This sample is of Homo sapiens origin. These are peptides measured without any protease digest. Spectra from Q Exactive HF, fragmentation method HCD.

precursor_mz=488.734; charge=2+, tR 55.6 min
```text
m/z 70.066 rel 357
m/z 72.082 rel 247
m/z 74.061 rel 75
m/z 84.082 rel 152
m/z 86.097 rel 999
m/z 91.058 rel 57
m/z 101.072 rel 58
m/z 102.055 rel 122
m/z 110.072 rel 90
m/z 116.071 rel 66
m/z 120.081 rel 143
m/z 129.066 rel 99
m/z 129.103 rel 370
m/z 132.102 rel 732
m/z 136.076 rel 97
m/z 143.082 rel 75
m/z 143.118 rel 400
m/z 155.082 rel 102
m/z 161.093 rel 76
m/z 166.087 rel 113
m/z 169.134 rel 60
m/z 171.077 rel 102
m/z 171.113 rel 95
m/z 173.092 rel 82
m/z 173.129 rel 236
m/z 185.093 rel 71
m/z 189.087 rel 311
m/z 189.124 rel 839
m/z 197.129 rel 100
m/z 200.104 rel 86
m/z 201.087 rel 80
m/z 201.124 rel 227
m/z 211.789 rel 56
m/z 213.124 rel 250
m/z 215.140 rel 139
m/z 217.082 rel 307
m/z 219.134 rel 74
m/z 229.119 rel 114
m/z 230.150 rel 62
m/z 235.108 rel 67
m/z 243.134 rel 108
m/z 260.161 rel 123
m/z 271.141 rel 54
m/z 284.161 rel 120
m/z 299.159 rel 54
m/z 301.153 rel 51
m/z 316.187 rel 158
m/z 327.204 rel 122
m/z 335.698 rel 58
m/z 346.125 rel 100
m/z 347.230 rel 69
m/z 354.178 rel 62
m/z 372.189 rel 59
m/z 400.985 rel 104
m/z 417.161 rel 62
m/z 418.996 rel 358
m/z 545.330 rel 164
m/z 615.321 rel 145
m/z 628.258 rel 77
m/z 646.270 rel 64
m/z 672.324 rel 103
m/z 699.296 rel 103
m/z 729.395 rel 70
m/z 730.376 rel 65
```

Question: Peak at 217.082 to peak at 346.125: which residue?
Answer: The difference is 129.043, which corresponds to glutamate (E), residue mass 129.043.

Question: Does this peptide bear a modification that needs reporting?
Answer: Negative.

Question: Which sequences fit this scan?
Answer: SEEATAGAAGL
Confidence in the match: secure, 99%
Close rivals: -

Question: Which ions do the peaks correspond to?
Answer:
y1: 132.102
y2: 189.124
y3: 260.161
b2: 217.082
b3: 346.125
b4: 417.161
b7: 646.270
y2-H2O: 171.113
b7-H2O: 628.258
b8-H2O: 699.296
a2: 189.087
internal-AGA: 200.104
internal-AGAA: 271.141
internal-ATAG: 301.153
immonium T: 74.061
immonium L/I: 86.097
immonium E: 102.055

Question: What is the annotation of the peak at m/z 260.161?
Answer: Peak m/z 260.161 -> y3: the last 3 residues (AGL), charge 1+.

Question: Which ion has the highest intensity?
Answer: Ion immonium L/I is the peak at m/z 86.097: the immonium ion of leucine or isoleucine.